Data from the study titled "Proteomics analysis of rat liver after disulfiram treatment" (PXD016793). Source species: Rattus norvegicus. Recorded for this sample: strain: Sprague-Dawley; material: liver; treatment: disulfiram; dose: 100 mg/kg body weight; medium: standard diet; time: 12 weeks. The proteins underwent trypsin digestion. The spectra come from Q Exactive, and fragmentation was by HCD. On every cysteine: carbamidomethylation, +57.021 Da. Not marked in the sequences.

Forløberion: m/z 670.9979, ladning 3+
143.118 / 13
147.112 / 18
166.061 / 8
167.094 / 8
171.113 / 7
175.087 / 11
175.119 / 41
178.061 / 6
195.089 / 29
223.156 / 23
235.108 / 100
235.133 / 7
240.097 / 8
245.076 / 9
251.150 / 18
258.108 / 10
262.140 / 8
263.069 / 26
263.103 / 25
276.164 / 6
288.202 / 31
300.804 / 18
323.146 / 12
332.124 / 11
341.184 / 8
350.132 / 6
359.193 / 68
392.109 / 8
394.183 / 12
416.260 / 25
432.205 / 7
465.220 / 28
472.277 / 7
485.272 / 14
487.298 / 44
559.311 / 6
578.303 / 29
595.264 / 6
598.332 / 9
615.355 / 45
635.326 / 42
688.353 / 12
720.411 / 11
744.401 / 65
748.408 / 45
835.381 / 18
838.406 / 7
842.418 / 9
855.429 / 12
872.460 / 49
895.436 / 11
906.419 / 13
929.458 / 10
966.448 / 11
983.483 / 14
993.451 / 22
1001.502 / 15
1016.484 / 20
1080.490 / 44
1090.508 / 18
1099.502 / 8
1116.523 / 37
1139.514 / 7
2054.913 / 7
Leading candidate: GHQAALGLM[Oxidation]DEQEQAQLR (confidence 90%)
Mods: oxidation on M9
Molecular formula: C82H135N27O30S
Calculated monoisotopic mass: 2009.9589 Da
Precursor mass error: +6.4 ppm
Bonds covered: 16 of 17
Protein's organism: Rattus norvegicus
Stretches of unproven order: G1-H2
What each peak is: int(LG-CO) 143.118, a2 167.094, int(LG) 171.113, y1 175.119, b2 195.089, int(EQ-H2O) 240.097, int(DE) 245.076, int(EQ) 258.108, int(M[Oxidation]D) 263.069, y2 288.202, b3 323.146, int(M[Oxidation]DE) 392.109, b4 394.183, y3 416.260, b5 465.220, y4 487.298, b6 578.303, y5-NH3 598.332, y5 615.355, b7 635.326, a8 720.411, y6 744.401, b8 748.408, y7-NH3 855.429, y7 872.460, b9 895.436, y8-H2O 983.483, b10-NH3 993.451, y8 1001.502, y9-NH3 1099.502, y9 1116.523, b11 1139.514